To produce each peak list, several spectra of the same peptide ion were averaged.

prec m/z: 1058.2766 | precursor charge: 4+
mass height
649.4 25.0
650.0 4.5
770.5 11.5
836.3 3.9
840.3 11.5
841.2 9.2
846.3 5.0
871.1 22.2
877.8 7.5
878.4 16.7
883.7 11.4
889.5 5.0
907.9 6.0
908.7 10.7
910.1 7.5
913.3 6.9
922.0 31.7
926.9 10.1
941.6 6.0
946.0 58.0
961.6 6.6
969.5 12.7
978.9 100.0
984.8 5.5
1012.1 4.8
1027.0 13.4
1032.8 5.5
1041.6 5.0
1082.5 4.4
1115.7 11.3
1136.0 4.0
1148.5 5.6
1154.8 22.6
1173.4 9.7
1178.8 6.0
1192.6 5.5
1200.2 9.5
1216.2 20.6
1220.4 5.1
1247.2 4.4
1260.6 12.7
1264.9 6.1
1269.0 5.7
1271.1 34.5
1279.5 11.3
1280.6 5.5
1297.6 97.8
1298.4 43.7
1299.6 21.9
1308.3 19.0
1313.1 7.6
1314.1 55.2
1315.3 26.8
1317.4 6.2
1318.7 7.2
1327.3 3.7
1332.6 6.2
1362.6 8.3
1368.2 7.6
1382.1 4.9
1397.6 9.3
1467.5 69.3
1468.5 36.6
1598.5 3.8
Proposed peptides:
- AADHVIDIGPGAGVHGGEVVAEGPLEAIMAVPESLTGQYMSGK (confidence 90%)
PTMs: none
Calculated mass: 4229.0773 Da
Explained intensity: 42%
Backbone bonds with an ion: 10 of 42
Protein: UvrABC system protein A (uvrA, P0A698)
Position in protein: 553-595
Protein's organism: Escherichia coli
Stretches of unproven order: A1-A21, G23-A27, A30-V31, E33-L35, T36-G37, Q38-M40, S41-K43
Fragment assignments: 1297.6 = y12, 1467.5 = y14 or b16, 1314.1 = b40+++, 1298.4 = y12 isotope, 922.0 = b29+++, 649.4 = y12++, 1154.8 = y22++, 871.1 = y8, 1027.0 = b22++, 1260.6 = b27++, 840.3 = b27+++, 1279.5 = y12-H2O or y39+++, 1173.4 = b37+++, 1200.2 = y11, 1598.5 = y15

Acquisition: In terms of species, the sample is from Escherichia coli. The fragments were produced by CID. Fragment masses are of low resolution, good to about 0.5 m/z.